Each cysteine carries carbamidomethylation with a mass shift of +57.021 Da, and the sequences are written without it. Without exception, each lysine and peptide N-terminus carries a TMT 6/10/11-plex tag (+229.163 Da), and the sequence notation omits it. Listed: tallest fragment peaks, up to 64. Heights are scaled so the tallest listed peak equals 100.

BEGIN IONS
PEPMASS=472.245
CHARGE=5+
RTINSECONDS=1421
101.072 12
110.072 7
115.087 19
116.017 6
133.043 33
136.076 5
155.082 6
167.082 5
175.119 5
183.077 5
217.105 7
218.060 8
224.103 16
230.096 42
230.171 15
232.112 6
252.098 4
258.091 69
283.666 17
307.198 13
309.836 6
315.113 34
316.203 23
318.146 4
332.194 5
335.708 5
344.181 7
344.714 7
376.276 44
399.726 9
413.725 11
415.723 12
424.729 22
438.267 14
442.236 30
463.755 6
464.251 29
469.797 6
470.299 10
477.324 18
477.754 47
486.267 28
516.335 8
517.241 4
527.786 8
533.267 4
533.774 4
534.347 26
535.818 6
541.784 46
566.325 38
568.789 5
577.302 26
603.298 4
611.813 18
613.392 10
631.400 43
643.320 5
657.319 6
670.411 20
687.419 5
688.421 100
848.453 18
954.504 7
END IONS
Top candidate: AHQPYGAQACVPCGPGTK
Match confidence: 0.99
Modifications: only the fixed ones
Elemental formula: C96[13C]8H163N27[15N]2O29S2
Intensity explained: 82%
Cleavages seen: 15 of 17
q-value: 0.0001
Explained peaks: y(5) at 688.421, int PC at 258.091, b(7)^2 at 477.754, b(8)^2 at 541.784, y(1) at 376.276, y(4) at 631.400, int PC-CO at 230.096, b(3) at 566.325, int PCG at 315.113, imm. C(cam) at 133.043, b(6)^2 at 442.236, y(7)-H2O^2 at 464.251, y(3) at 534.347, b(9)^2 at 577.302, y(4)^2 at 316.203, y(6)^2 at 424.729, y(5)-H2O at 670.411, y(2) at 477.324, y(6) at 848.453, b(3)^2 at 283.666, intact tag at 230.171, b(2) at 438.267, y(4)-H2O^2 at 307.198, imm. Q at 101.072, y(6)-H2O^2 at 415.723, b(5)^2 at 413.725, y(4)-H2O at 613.392, y(3)-H2O at 516.335, int CG at 218.060, y(5)^2 at 344.714, b(7) at 954.504, imm. H at 110.072, int GP at 155.082, b(10)^2 at 657.319, y(5)-H2O^2 at 335.708, imm. Y at 136.076, b(9)-NH3^2 at 568.789, b(4)^2 at 332.194, b(8)-NH3^2 13C at 533.774, int PYGAQ at 517.241, b(8)-NH3^2 at 533.267, int PYG at 318.146

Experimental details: Sample species: Rattus norvegicus. Recorded for this sample: material: adenohypophysis; multiplexed conditions: negative control and GnRH (gonadorelin) treated. Proteolysis was carried out with trypsin. Run on Q Exactive HF, fragmented with HCD.